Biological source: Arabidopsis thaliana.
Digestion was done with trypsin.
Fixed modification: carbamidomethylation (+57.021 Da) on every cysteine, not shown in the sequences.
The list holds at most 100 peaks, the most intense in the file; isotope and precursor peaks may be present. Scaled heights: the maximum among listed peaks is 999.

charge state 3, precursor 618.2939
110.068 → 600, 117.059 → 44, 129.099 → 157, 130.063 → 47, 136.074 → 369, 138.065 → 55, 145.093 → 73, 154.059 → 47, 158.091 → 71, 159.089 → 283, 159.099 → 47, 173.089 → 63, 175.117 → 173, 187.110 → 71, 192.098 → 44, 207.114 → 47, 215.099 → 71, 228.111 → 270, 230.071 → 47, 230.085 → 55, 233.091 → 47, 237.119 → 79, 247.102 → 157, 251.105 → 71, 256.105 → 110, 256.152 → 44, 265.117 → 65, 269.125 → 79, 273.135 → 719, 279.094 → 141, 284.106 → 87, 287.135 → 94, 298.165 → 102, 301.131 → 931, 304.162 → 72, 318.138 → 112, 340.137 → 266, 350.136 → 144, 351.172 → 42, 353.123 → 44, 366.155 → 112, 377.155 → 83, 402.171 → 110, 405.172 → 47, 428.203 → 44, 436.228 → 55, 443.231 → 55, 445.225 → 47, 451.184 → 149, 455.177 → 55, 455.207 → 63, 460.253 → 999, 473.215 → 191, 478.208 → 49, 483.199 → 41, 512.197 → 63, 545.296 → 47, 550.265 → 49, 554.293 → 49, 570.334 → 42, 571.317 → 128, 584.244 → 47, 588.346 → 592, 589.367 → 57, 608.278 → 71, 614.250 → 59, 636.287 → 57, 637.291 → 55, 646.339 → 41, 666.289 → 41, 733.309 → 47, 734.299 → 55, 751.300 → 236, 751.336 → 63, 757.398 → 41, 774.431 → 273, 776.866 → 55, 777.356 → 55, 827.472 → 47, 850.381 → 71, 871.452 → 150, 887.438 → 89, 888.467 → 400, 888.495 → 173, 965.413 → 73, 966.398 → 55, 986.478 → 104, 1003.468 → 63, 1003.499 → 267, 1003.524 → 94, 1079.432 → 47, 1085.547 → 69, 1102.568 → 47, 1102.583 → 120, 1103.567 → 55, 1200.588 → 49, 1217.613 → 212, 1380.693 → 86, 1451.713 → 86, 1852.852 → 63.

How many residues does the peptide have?
15 amino acid residues.

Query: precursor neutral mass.
1851.860 Da, i.e. (m/z − 1.00728) × 3.

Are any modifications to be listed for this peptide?
No modifications to list.

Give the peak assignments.
175.117: y1 +R | 304.162: y2 +E | 460.253: y4 +GV | 588.346: y5 +K | 774.431: y6 +W | 888.467: y7 +N | 1003.499: y8 +D | 1102.568: y9 +V | 1217.613: y10 +D | 1451.713: y12 +AY | 776.866: y13^2 +T | 301.131: b2 +HY | 402.171: b3 +T | 473.215: b4 +A | 636.287: b5 +Y | 751.300: b6 +D | 850.381: b7 +V | 965.413: b8 +D | 483.199: b8^2 | 1079.432: b9 +N | 158.091: y1-NH3 | 287.135: y2-NH3 | 443.231: y4-NH3 | 570.334: y5-H2O | 571.317: y5-NH3 | 757.398: y6-NH3 | 871.452: y7-NH3 | 436.228: y7-NH3^2 | 986.478: y8-NH3 | 1085.547: y9-NH3 | 1200.588: y10-NH3 | 455.207: b4-H2O | 733.309: b6-H2O | 273.135: a2 | 265.117: int. YT | 350.136: int. AYD | 451.184: int. TAYD | 136.074: imm Y | 159.089: imm W | 1103.567: y9+i

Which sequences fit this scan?
HYTAYDVDNWKGVER
Probability: 99%
Other possibilities: -